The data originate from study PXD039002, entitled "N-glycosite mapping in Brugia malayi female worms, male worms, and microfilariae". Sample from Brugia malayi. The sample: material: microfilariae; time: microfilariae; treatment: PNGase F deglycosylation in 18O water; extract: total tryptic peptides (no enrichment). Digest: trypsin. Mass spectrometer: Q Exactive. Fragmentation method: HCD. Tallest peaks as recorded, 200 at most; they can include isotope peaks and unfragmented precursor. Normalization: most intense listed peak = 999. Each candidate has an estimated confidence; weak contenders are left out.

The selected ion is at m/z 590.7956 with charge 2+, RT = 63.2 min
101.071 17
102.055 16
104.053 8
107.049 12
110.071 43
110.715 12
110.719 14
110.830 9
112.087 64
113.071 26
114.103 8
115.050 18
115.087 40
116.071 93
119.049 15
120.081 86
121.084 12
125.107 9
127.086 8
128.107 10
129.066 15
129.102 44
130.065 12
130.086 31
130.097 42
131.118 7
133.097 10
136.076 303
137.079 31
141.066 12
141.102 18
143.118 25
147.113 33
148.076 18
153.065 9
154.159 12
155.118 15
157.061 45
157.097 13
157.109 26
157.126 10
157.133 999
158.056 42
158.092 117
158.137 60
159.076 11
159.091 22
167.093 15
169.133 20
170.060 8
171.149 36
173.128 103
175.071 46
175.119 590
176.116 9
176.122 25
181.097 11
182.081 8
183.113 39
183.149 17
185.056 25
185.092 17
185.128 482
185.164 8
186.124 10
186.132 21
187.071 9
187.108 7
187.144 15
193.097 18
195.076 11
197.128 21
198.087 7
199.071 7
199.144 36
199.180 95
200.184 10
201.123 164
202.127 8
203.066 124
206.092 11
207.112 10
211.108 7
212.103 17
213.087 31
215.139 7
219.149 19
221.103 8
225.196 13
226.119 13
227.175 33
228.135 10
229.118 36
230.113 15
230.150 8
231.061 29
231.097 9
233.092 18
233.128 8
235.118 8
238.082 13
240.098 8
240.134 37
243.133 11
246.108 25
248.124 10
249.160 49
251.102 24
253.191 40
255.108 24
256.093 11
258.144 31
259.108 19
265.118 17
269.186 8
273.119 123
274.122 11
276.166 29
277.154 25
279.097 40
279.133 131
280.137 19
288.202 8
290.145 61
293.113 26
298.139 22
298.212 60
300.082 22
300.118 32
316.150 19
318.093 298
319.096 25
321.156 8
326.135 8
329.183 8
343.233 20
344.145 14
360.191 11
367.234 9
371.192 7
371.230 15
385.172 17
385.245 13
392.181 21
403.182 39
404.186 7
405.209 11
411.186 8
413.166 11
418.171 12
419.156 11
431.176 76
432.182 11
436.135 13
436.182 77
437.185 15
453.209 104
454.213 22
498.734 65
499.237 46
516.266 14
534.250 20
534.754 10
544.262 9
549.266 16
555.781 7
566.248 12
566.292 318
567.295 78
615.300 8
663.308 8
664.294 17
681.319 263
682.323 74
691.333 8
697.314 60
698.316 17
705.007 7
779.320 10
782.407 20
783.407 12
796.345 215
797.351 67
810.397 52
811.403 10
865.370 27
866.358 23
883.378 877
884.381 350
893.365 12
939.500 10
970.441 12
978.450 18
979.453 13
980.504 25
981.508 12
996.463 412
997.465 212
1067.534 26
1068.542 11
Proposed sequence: ALISDDLYDR - 0.99
Modifications: none; Molecular formula: C51H81N13O19; Calculated monoisotopic mass: 1179.5772 Da; Precursor mass error: -0.4 ppm; Share of listed intensity explained: 76%; Bonds covered: 8 of 9; Precursor neutral mass: 1179.577 Da; Order taken from the database: A1-L2
Matched peaks:
157.133  a2
883.378  y7
175.119  y1
185.128  b2
996.463  y8
884.381  y7 13C
566.292  y4
136.076  immonium Y
318.093  SDD internal
681.319  y5
796.345  y6
997.465  y8 13C
201.123  IS internal
203.066  SD internal
273.119  y2-NH3
158.092  y1-NH3
453.209  y3
173.128  IS-CO internal
199.180  LI-CO internal
567.295  y4 13C
436.182  y3-NH3
431.176  ISDD internal
682.323  y5 13C
797.351  y6 13C
498.734  y8++
112.087  immonium R-NH3
290.145  y2
298.212  b3
158.137  a2 13C
249.160  LY-CO internal
175.071  SD-CO internal
499.237  y8++ 13C
279.097  YD internal
183.113  IS-H2O internal
229.118  DL internal
227.175  LI internal
137.079  immonium Y 13C
231.061  DD internal
865.370  y7-H2O
157.109  y1-H2O
277.154  LY internal
185.056  SD-H2O internal
319.096  SDD internal 13C
176.122  y1 13C
251.102  YD-CO internal
866.358  y7-NH3
300.082  SDD-H2O internal
454.213  y3 13C
298.139  ISD-H2O internal
186.132  b2 13C
392.181  DLY internal
316.150  ISD internal
978.450  y8-H2O
664.294  y5-NH3
549.266  y4-NH3
437.185  y3-NH3 13C
344.145  DDL internal
385.245  b4
979.453  y8-H2O 13C
274.122  y2-NH3 13C
432.182  ISDD internal 13C
200.184  LI-CO internal 13C
779.320  y6-NH3
367.234  b4-H2O
663.308  y5-H2O
615.300  b6
202.127  IS internal 13C